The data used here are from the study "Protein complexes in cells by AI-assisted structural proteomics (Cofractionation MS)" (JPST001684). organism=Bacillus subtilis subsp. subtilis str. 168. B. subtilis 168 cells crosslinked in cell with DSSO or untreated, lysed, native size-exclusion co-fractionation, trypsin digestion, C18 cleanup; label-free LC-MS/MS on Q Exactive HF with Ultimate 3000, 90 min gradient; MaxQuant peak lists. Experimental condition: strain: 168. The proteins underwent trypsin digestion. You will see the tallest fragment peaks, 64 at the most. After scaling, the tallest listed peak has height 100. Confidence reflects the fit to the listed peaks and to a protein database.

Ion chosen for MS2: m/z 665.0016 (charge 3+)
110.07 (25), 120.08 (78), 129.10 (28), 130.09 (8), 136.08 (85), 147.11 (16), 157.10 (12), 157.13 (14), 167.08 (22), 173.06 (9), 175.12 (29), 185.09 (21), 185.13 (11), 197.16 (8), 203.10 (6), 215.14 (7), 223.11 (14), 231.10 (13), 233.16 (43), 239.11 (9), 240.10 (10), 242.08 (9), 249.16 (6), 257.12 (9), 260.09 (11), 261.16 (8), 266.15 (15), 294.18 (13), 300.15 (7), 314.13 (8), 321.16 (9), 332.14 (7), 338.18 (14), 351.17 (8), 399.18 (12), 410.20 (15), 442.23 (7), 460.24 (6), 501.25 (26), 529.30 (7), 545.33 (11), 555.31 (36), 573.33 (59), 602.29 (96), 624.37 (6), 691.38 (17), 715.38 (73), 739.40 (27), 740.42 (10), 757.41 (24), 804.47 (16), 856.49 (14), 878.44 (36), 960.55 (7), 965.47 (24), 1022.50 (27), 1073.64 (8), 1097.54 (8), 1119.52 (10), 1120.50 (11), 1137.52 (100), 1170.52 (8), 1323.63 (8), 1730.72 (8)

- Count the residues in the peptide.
  The peptide has 17 residues.

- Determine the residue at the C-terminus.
  R, arginine.

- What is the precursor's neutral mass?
  The m/z less the proton mass (1.00728), all multiplied by 3, is 1991.983 Da.

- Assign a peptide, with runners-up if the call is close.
  1) KTETIPSVN(deam)GSYLTYYR - secure

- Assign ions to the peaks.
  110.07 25 ?
120.08 78 ?
129.10 28 ?
130.09 8 ?
136.08 85 Y immonium
147.11 16 ?
157.10 12 internal PS-CO
157.13 14 ?
167.08 22 internal PS-H2O
173.06 9 internal N(deam)G
175.12 29 y1
185.09 21 internal PS
185.13 11 ?
197.16 8 ?
203.10 6 internal TE-CO
215.14 7 internal TI
223.11 14 ?
231.10 13 internal TE
233.16 43 ?
239.11 9 ?
240.10 10 ?
242.08 9 internal N(deam)GS-H2O
249.16 6 ?
257.12 9 ?
260.09 11 internal N(deam)GS
261.16 8 ?
266.15 15 ?
294.18 13 ?
300.15 7 ?
314.13 8 internal TET-H2O
321.16 9 y2-NH3
332.14 7 internal TET
338.18 14 y2
351.17 8 ?
399.18 12 ?
410.20 15 ?
442.23 7 b4-H2O
460.24 6 b4
501.25 26 y3
529.30 7 ?
545.33 11 a5
555.31 36 b5-H2O
573.33 59 b5
602.29 96 y4
624.37 6 ?
691.38 17 ?
715.38 73 y5
739.40 27 b7-H2O
740.42 10 ?
757.41 24 b7
804.47 16 ?
856.49 14 b8
878.44 36 y6
960.55 7 ?
965.47 24 y7
1022.50 27 y8
1073.64 8 ?
1097.54 8 b11-H2O
1119.52 10 y9-H2O
1120.50 11 y9-NH3
1137.52 100 y9
1170.52 8 ?
1323.63 8 y11
1730.72 8 ?

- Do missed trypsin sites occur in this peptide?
  Uncut after K1; total 1.

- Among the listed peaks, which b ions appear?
  b4, b5, b7 and b8.